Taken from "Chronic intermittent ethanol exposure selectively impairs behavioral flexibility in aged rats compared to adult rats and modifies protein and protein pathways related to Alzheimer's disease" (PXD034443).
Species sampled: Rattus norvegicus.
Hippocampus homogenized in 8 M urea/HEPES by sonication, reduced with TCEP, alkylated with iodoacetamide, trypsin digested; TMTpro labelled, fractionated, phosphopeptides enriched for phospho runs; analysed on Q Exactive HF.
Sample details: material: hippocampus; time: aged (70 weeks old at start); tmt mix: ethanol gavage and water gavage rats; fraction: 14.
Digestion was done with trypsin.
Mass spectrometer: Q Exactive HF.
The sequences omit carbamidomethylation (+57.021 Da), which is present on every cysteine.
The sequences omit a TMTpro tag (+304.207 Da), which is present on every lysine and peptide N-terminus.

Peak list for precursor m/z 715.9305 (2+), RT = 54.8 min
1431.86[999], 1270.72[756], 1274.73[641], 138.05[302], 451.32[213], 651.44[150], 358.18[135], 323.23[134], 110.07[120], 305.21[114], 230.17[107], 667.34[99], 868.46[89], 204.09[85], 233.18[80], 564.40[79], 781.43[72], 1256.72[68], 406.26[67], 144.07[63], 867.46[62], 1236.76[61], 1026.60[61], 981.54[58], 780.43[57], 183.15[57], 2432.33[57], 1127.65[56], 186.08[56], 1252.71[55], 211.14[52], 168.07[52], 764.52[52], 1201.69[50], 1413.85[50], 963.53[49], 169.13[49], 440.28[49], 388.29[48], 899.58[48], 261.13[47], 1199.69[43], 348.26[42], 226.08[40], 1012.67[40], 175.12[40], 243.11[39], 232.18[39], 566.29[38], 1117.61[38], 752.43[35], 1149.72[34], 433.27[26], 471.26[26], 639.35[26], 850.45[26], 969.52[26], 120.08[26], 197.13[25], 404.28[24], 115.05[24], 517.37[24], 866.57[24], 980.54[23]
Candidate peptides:
  TCTLSLK 0.90
Modified residues: only the fixed ones
Precursor error: +0.3 ppm
Explained intensity: 16%
Cleavages seen: 6 of 6
Observed mass: 1429.846 Da
Marked peaks:
1431.86[999] unassigned, 1270.72[756] unassigned, 1274.73[641] unassigned, 138.05[302] unassigned, 451.32[213] y(1), 651.44[150] y(3), 358.18[135] unassigned, 323.23[134] unassigned, 110.07[120] unassigned, 305.21[114] whole tag, 230.17[107] unassigned, 667.34[99] b(3), 868.46[89] unassigned, 204.09[85] unassigned, 233.18[80] unassigned, 564.40[79] y(2), 781.43[72] unassigned, 1256.72[68] unassigned, 406.26[67] b(1), 144.07[63] unassigned, 867.46[62] b(5), 1236.76[61] unassigned, 1026.60[61] unassigned, 981.54[58] unassigned, 780.43[57] b(4), 183.15[57] unassigned, 2432.33[57] unassigned, 1127.65[56] unassigned, 186.08[56] unassigned, 1252.71[55] unassigned, 211.14[52] unassigned, 168.07[52] unassigned, 764.52[52] y(4), 1201.69[50] unassigned, 1413.85[50] unassigned, 963.53[49] unassigned, 169.13[49] unassigned, 440.28[49] unassigned, 388.29[48] unassigned, 899.58[48] unassigned, 261.13[47] unassigned, 1199.69[43] unassigned, 348.26[42] unassigned, 226.08[40] unassigned, 1012.67[40] unassigned, 175.12[40] unassigned, 243.11[39] unassigned, 232.18[39] unassigned, 566.29[38] b(2), 1117.61[38] unassigned, 752.43[35] a(4), 1149.72[34] unassigned, 433.27[26] unassigned, 471.26[26] unassigned, 639.35[26] a(3), 850.45[26] unassigned, 969.52[26] unassigned, 120.08[26] unassigned, 197.13[25] unassigned, 404.28[24] unassigned, 115.05[24] unassigned, 517.37[24] unassigned, 866.57[24] unassigned, 980.54[23] b(6)